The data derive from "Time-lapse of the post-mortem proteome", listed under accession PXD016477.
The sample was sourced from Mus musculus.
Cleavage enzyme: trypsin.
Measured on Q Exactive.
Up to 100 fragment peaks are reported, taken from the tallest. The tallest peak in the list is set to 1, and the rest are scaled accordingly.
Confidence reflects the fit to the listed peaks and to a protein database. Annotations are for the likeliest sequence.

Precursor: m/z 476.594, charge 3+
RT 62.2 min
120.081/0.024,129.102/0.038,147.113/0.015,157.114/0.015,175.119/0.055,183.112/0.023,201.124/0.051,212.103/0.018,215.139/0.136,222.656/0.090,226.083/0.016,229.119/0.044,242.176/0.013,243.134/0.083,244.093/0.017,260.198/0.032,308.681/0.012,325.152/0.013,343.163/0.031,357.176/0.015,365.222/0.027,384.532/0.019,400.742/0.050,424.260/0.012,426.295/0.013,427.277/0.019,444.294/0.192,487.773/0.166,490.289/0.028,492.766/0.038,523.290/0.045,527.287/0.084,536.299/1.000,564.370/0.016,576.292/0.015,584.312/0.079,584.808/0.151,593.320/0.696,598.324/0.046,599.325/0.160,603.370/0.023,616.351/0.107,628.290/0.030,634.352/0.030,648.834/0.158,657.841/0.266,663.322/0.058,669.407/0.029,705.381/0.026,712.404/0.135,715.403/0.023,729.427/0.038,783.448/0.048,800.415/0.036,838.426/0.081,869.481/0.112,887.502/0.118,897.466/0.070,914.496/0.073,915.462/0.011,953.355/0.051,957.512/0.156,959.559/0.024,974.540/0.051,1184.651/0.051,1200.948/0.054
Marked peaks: y1 175.119, int(DI-CO) 201.124, int(NP) 212.103, a2 215.139, y3(2+) 222.656, int(EN-H2O) 226.083, int(DI) 229.119, b2 243.134, int(EN) 244.093, y5(2+) 308.681, int(PSSA) 343.163, b3 357.176, y6(2+) 365.222, y7(2+) 400.742, y3-H2O 426.295, y3-NH3 427.277, y9(2+) 487.773, y10-H2O(2+) 527.287, y10(2+) 536.299, y11-H2O(2+) 584.312, y11-NH3(2+) 584.808, y11(2+) 593.320, y5-NH3 599.325, y5 616.351, b6 628.290, y12-H2O(2+) 648.834, y12(2+) 657.841, y6-NH3 712.404, y7-NH3 783.448, y8 887.502, y9-NH3 957.512, y9 974.540
Proposed peptide: LENPSSALGDIRR [99%]
Elemental formula: C59H102N20O21 | Theoretical neutral mass: 1426.7528 Da | Matched intensity: 75% | Bond coverage: 10 of 12 | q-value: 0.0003 | Source protein: Cartilage intermediate layer protein 2 (Cilp2, D3Z7H8) | Location: 1124-1136 | Protein's organism: Mus musculus | Neutral mass: 1426.760 Da | Termini: one end was not made by the enzyme | Residues the ladder does not order: G9-D10, I11-R12